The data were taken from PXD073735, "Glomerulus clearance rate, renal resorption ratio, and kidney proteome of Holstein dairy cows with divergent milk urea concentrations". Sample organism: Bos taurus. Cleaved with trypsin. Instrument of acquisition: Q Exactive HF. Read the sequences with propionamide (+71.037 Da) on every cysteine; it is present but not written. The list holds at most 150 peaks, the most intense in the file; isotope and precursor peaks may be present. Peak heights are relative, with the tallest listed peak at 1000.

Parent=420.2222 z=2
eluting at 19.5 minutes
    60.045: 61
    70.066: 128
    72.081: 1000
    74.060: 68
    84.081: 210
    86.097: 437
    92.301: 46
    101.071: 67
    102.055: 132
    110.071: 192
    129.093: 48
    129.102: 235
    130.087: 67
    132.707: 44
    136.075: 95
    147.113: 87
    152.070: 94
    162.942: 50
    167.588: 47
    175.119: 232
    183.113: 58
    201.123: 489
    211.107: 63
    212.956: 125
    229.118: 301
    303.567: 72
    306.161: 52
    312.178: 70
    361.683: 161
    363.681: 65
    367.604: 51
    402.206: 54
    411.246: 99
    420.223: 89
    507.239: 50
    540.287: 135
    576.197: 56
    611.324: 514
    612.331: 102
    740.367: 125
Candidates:
1) VEAEVHR, 99%
PTMs: none
Precursor mass error: +0.2 ppm
Explained intensity: 61%
Backbone bonds with an ion: 6 of 6
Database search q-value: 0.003
Specificity: one end was not made by the enzyme
Stretches of unproven order: none
Ions assigned: immonium V = 72.081; immonium E = 102.055; immonium H = 110.071; y1 = 175.119; a2 = 201.123; b2-H2O = 211.107; b2 = 229.118; y2 = 312.178; y6-H2O++ = 361.683; y3 = 411.246; precursor++ = 420.223; y4 = 540.287; y5 = 611.324; y5 iso1 = 612.331; y6 = 740.367